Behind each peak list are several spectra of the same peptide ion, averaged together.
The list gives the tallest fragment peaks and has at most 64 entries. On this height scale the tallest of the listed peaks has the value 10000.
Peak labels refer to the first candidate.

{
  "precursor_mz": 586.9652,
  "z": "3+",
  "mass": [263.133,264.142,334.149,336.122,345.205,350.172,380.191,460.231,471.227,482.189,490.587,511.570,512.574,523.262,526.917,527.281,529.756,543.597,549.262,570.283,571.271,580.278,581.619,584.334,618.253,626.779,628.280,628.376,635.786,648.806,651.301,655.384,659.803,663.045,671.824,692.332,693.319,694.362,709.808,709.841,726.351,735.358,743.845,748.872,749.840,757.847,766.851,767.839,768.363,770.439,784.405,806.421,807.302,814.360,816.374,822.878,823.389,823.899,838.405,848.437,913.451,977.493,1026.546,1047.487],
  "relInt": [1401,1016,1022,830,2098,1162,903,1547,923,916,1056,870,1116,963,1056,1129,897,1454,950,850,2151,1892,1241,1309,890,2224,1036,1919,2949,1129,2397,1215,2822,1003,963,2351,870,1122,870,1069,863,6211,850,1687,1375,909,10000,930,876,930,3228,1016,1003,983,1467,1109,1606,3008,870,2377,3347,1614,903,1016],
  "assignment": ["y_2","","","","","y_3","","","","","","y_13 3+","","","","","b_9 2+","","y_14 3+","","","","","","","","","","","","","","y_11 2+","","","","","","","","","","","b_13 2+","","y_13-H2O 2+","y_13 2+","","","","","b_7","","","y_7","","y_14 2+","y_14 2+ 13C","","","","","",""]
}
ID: LIDVHEVHDITHSPF
Conf.: 0.99
Modifications: none
Calculated mass: 1757.8737 Da
Matched intensity: 27%
Backbone bonds with an ion: 8 of 14

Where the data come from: Organism: Zea mays. Ions fragmented via CID.